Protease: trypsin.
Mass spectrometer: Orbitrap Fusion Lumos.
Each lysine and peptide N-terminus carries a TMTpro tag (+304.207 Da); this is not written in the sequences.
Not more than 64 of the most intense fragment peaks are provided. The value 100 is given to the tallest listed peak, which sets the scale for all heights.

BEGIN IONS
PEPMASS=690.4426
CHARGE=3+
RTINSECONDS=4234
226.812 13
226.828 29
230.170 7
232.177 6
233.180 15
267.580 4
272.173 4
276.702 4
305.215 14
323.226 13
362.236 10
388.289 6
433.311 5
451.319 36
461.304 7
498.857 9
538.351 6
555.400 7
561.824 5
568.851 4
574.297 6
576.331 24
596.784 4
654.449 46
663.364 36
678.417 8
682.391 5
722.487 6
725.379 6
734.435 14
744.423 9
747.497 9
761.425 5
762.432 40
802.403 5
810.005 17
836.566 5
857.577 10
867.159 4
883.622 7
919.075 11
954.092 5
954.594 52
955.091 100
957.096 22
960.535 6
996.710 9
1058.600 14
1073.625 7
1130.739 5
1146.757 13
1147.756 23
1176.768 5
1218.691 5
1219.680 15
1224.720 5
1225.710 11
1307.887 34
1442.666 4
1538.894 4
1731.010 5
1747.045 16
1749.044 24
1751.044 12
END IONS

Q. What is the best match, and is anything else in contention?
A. GVDSVPTLLKK
Certainty: very strong, 99%

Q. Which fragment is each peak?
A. tag ion at 305.215; b1 at 362.236; a2 at 433.311; y1 at 451.319; b2 at 461.304; y3++ at 498.857; y4++ at 555.400; b3 at 576.331; y6++ at 654.449; b4 at 663.364; a5 at 734.435; b5-H2O at 744.423; y8++ at 747.497; b5 at 762.432; b10++ at 810.005; PTLLK internal at 857.577; y2 at 883.622; b7 at 960.535; y3 at 996.710; b8 at 1073.625; y6 at 1307.887

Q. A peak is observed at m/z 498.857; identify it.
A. The identity of the m/z 498.857 peak is y3++: the last 3 residues (LKK), charge 2+.

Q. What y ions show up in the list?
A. y1, y2, y3, y4, y6 and y8.

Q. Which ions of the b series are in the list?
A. b1, b2, b3, b4, b5, b7, b8 and b10.